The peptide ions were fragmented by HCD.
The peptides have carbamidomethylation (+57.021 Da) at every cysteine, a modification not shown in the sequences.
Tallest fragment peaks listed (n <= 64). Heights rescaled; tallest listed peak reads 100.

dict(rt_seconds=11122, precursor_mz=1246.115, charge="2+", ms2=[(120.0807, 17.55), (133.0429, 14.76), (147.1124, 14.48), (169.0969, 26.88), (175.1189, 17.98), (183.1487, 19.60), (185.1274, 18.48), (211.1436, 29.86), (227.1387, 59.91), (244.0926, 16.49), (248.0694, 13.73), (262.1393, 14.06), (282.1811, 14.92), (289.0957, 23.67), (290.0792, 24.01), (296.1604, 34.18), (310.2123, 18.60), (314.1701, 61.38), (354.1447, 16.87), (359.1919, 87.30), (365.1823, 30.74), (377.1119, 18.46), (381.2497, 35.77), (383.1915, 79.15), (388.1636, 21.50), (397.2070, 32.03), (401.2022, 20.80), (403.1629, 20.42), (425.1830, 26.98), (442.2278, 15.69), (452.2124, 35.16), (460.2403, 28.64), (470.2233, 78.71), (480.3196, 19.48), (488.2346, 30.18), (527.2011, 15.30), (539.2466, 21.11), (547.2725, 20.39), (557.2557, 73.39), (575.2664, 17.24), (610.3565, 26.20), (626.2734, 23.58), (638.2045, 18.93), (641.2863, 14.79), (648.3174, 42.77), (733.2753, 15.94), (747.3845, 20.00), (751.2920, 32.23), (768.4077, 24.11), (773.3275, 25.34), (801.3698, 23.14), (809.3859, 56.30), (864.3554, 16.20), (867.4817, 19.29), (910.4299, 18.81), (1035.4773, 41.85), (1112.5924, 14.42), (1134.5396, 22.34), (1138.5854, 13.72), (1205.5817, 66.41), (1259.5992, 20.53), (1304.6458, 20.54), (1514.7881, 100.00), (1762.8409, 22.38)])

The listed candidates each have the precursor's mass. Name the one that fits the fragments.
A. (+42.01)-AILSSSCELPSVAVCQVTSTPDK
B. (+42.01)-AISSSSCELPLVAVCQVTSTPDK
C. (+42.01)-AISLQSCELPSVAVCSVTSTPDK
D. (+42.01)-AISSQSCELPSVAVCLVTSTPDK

It is B, (+42.01)-AISSSSCELPLVAVCQVTSTPDK. The number of matched b and y ions is 12 for A, 17 for B, 9 for C and 10 for D.

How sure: 90%
Peaks accounted for:
133.04,imm C(cam)
147.11,y1
183.15,LP-CO internal
211.14,LP internal
227.14,b2
248.07,SC internal
262.14,y2
289.10,CQ internal
290.08,CE internal
296.16,b3-H2O
310.21,PLV internal
314.17,b3
359.19,y3
377.11,SCE internal
381.25,PLVA internal
383.19,b4-H2O
388.16,VCQ internal
401.20,b4
403.16,CEL internal
442.23,y4-H2O
460.24,y4
470.22,b5-H2O
480.32,PLVAV internal
488.23,b5
547.27,y5
557.26,b6-H2O
575.27,b6
648.32,y6
747.38,y7
1035.48,y9
1134.54,y10
1205.58,y11
1304.65,y12
1514.79,y14